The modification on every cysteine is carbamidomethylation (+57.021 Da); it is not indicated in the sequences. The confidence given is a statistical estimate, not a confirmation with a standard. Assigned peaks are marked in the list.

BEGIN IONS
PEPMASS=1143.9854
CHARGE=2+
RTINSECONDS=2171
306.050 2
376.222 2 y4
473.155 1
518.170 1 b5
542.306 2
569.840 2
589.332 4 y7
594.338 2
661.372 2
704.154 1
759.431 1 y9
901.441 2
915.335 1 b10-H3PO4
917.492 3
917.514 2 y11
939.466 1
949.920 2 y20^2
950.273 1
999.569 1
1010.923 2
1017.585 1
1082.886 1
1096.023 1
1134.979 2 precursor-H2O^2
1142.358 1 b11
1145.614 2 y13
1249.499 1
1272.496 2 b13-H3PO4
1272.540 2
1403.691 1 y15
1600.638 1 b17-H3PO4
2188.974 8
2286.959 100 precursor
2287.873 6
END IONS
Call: GDSEEAS(+79.97)GAEEEVGTVAAAATAGK
Confidence in the match: 0.90
Mods: phosphorylation on S7; Elemental formula: C88H144N25O44P; Monoisotopic mass: 2285.9537 Da; Matched intensity: 74%; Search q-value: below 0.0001; Source protein: Sal-like protein 2 (SALL2, Q9Y467); Residues: 800-823; Taxon: Homo sapiens; Measured neutral mass: 2285.956 Da; Residues whose order the peaks leave open: G1-E4, A6-A9, E12-V13, G14-T15, V16-A17, T21-K24

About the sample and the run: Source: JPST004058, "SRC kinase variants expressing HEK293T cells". The specimen is from Homo sapiens. Sample details: strain: HEK293T; material: cell lysate; extract: TiO2 phosphopeptide enrichment. Enzyme used for proteolysis: trypsin.